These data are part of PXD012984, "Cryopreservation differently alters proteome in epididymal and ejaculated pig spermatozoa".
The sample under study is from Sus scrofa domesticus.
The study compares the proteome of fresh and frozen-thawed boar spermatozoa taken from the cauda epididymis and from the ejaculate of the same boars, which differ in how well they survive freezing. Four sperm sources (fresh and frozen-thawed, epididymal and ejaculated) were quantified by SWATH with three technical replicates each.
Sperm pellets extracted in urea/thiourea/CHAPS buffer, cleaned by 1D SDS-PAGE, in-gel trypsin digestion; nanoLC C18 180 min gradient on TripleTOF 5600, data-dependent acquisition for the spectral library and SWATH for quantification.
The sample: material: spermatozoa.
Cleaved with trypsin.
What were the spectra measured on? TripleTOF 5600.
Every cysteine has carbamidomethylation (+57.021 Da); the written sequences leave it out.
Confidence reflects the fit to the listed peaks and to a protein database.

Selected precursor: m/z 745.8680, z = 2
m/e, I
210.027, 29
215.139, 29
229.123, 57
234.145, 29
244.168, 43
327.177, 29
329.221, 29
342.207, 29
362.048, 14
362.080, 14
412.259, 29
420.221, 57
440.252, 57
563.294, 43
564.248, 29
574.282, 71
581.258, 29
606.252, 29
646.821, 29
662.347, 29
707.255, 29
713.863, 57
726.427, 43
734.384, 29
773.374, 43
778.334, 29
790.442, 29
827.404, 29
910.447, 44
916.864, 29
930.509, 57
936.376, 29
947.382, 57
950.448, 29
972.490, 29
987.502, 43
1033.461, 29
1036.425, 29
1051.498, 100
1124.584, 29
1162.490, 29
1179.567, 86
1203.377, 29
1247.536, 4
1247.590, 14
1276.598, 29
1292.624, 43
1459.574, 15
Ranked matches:
#1 TPLQTCQVATM[Oxidation]PK [almost certain, 99%]
PTMs: oxidation on M11 | Chemical formula: C62H107N17O21S2 | Monoisotopic mass: 1489.7269 Da | Precursor mass error: -3.6 ppm | Share of listed intensity explained: 38% | Bond coverage: 7 of 12 | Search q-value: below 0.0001 | Measured neutral mass: 1489.721 Da
Peak labels: 244.168 -> y2+, 412.259 -> a4+, 440.252 -> b4+, 563.294 -> y5+, 646.821 -> y11++, 662.347 -> y6+, 773.374 -> y7-NH3+, 910.447 -> b8-H2O+, 950.448 -> y8+, 987.502 -> y9-CH4SO+, 1033.461 -> y9-H2O+, 1051.498 -> y9+, 1179.567 -> y10+, 1247.590 -> b11+, 1292.624 -> y11+